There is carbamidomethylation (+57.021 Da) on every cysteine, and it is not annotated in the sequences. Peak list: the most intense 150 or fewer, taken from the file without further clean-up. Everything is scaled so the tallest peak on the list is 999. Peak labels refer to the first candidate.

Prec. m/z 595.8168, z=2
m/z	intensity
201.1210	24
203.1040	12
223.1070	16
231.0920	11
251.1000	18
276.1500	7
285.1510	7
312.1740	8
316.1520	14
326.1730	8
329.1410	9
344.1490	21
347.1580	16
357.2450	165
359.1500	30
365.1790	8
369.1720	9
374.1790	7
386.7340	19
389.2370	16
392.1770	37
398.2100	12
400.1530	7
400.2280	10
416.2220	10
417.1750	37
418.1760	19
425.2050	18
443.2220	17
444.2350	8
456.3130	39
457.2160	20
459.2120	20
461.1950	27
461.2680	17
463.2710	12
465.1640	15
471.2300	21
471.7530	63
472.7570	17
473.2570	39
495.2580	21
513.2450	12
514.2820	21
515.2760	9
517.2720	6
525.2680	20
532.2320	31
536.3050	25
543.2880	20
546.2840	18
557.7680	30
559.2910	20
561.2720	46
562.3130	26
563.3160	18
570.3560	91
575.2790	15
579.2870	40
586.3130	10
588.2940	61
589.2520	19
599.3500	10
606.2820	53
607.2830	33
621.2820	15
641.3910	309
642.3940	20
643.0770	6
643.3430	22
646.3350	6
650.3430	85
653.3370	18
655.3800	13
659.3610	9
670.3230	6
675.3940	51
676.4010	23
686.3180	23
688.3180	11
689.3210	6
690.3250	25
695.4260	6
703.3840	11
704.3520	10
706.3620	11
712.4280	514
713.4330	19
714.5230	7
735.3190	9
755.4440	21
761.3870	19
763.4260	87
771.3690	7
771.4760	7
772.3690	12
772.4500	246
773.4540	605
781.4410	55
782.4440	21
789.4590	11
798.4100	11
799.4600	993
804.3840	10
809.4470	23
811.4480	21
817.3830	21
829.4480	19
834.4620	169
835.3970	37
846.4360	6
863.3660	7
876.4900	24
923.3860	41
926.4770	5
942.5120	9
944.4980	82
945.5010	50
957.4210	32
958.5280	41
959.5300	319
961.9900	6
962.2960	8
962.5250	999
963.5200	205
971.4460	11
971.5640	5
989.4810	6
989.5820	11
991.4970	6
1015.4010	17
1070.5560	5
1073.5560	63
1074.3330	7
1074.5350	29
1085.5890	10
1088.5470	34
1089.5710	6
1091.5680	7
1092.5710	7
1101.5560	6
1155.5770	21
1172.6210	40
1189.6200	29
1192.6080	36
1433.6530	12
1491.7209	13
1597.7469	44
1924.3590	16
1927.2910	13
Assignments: y3 = 357.2450, y4 = 456.3130, y5 = 570.3560, y6 = 641.3910, y7 = 712.4280, y8 = 799.4600, y9 = 962.5250, b3 = 392.1770, b6 = 621.2820, b7 = 735.3190, b4-H2O = 461.1950, b5-H2O = 532.2320, a2 = 201.1210, int YS-CO = 223.1070, int YS = 251.1000, int ANV = 285.1510, y6 13C = 642.3940, y7 13C = 713.4330, y9 13C = 963.5200
Peptide: DIYSAANVPIK
Reliability: high, 99%
Mods: none
Molecular formula: C54H87N13O17
Precursor mass error: -12.8 ppm
Intensity explained: 47%
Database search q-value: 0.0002
Organism: Periconia digitata
Precursor neutral mass: 1189.619 Da
Order not shown by the fragments: D1-I2, P9-K11
Apparently also in the isolation window: TEWPLTGGSIK [z=2] - b3 = 417.1750, y5 = 461.2680, y6 = 562.3130, y7 = 675.3940, y8 = 772.4500, y9 = 958.5280

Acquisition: The sample was obtained from Periconia digitata. Conditions of this sample: strain: Y3 (CNCM I-4278); material: mycelium. Proteins were digested with trypsin. Data acquired on timsTOF Pro.